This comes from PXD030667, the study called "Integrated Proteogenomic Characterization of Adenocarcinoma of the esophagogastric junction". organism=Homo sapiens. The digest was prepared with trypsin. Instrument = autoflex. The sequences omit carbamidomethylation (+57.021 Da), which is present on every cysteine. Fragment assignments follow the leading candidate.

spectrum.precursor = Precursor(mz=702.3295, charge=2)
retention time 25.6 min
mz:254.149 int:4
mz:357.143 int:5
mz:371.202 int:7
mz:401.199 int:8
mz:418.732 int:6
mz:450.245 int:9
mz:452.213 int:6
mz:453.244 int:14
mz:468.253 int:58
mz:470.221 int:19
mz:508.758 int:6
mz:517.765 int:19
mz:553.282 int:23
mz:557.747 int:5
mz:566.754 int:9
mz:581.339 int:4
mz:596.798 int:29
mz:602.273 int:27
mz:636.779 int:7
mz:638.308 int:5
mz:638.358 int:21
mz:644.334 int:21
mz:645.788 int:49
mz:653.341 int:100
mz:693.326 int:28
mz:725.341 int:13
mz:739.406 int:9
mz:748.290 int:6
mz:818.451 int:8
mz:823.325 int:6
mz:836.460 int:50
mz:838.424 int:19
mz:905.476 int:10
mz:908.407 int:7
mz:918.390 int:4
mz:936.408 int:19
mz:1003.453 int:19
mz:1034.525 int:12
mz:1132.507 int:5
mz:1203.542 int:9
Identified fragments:
371.20 y3
468.25 y4
581.34 y5
638.36 y6
739.41 y7
836.46 y8
418.73 y8++
1003.45 y9
1132.51 y10
566.75 y10++
1203.54 y11
602.27 y11++
645.79 y12++
401.20 b4
823.33 b8
936.41 b9
450.25 y4-H2O
818.45 y8-H2O
905.48 y9-H3PO4
453.24 y9-H3PO4++
1034.53 y10-H3PO4
517.77 y10-H3PO4++
557.75 y10-H2O++
553.28 y11-H3PO4++
596.80 y12-H3PO4++
636.78 y12-H2O++
254.15 b3-H2O
470.22 b5-H3PO4
748.29 b7-H2O
725.34 b8-H3PO4
838.42 b9-H3PO4
918.39 b9-H2O
908.41 a9
653.34 p-H3PO4++
693.33 p-H2O++
Top hit: ISAES[Phospho]PTGLPSHK
Certainty: 99%
Modifications: phosphorylation on S5
Calculated mass: 1402.6494 Da
Explained intensity: 94%
Bond coverage: 10 of 12
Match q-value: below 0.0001
Source protein: Synaptotagmin-like protein 4 (SYTL4, Q96C24)
Species: Homo sapiens
Stretches of unproven order: S11-K13